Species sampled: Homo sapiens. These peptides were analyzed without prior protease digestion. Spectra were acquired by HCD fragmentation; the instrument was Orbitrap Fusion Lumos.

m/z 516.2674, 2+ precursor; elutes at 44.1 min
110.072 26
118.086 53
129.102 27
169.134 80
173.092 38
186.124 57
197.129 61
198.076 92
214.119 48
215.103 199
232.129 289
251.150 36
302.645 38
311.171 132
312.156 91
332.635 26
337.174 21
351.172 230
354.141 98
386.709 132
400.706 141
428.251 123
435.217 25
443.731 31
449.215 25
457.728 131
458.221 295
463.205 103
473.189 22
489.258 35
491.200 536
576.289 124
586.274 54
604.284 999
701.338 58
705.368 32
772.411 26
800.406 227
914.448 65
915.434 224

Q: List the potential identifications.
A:
1. DTHHIPVNV 0.99

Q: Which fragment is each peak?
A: 604.284 is b(5), 491.200 is b(4), 232.129 is y(2), 351.172 is b(6) 2+, 800.406 is b(7), 215.103 is y(2)-NH3, 400.706 is b(7) 2+, 311.171 is int(PVN), 457.728 is b(8) 2+, 576.289 is a(5), 428.251 is y(4), 463.205 is a(4), 354.141 is b(3), 169.134 is int(PV-CO), 914.448 is b(8), 197.129 is int(PV), 701.338 is b(6), 586.274 is b(5)-H2O, 118.086 is y(1), 214.119 is y(2)-H2O, 302.645 is b(5) 2+, 251.150 is int(HI), 489.258 is int(THHI), 110.072 is imm(H), 772.411 is a(7), 449.215 is b(8)-NH3 2+, 473.189 is b(4)-H2O

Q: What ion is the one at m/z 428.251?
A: At m/z 428.251: y(4), corresponding to the last 4 residues (PVNV), charge 1+.

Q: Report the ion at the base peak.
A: At m/z 604.284 the ion is b(5), which denotes the first 5 residues (DTHHI), charge 1+.

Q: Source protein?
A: Adhesion G protein-coupled receptor A3 (ADGRA3, Q8IWK6), residues 680 to 688.

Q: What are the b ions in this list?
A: b3, b4, b5, b6, b7 and b8.